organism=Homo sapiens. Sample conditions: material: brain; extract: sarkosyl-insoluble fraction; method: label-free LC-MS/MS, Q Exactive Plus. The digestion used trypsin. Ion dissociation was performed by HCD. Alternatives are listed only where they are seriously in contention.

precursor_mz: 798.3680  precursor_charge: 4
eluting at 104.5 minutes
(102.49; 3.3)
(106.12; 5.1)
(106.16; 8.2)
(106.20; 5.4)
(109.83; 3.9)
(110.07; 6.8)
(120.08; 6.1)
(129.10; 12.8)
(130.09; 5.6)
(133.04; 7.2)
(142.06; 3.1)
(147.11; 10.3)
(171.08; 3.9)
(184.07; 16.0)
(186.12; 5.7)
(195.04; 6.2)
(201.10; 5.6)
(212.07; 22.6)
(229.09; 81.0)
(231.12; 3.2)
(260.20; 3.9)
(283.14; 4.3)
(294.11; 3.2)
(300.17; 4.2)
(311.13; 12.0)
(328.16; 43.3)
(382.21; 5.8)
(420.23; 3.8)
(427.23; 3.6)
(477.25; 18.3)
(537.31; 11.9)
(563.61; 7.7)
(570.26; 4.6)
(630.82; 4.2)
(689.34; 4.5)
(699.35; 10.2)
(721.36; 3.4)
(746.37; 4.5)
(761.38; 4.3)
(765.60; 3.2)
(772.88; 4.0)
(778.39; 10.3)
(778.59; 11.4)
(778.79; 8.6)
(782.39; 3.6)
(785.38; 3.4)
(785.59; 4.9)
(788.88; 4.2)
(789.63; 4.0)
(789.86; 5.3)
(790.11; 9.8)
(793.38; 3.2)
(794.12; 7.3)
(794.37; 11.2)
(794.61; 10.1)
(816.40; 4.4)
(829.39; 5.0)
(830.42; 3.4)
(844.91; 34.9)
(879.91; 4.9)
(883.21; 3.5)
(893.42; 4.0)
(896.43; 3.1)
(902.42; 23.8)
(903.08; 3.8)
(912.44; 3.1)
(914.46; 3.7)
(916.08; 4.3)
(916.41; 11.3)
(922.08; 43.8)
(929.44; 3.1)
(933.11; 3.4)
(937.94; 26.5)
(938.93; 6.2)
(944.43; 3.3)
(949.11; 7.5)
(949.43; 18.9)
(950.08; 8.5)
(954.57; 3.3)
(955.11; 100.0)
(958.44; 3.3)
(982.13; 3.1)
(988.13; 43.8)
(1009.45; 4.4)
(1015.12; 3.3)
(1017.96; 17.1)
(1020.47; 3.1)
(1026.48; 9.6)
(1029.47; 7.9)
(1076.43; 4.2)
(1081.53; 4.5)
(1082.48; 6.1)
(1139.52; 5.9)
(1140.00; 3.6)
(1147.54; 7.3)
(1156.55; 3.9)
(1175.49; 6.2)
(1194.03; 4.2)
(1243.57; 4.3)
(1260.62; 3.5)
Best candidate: NNVVGRLC[Carbamidomethyl]NEC[Carbamidomethyl]ADGSFHLSTRNPDGC[Carbamidomethyl]LK
Reliability: 99%
Not ruled out: n/a
Elemental formula: C129H208N44O45S3
Calculated mass: 3189.4502 Da
Share of listed intensity explained: 66%
Backbone bonds with an ion: 20 of 27
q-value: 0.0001
Protein match: Basement membrane-specific heparan sulfate proteoglycan core protein (HSPG2, P98160)
Residues: 896-923
Protein's organism: Homo sapiens
Stretches of unproven order: R6-C8, S19-N22, P23-D24
Marked peaks: 147.11 y1 +K, 260.20 y2 +L, 420.23 y3 +C[Carbamidomethyl], 477.25 y4 +G, 689.34 y6 +PD, 1147.54 y10, 1260.62 y11 +L, 630.82 y11++, 699.35 y12++ +H, 772.88 y13++ +F, 816.40 y14++ +S, 844.91 y15++ +G, 563.61 y15+++, 902.42 y16++ +D, 937.94 y17++ +A, 1017.96 y18++ +C[Carbamidomethyl], 1082.48 y19++ +E, 1139.52 y20++ +N, 903.08 y23+++ +RLC[Carbamidomethyl], 922.08 y24+++ +G, 955.11 y25+++ +V, 988.13 y26+++ +V, 229.09 b2 +NN, 328.16 b3 +V, 427.23 b4 +V, 1156.55 b10, 129.10 y1-H2O, 130.09 y1-NH3, 893.42 y16-H2O++, 929.44 y17-NH3++, 1009.45 y18-NH3++, 212.07 b2-NH3, 311.13 b3-NH3, 896.43 b8-NH3, 570.26 b10-NH3++, 201.10 a2, 300.17 a3, 794.12 p-NH3++++, 110.07 imm(H), 120.08 imm(F), 133.04 imm(C(cam)), 794.37 p-NH3++++ 13C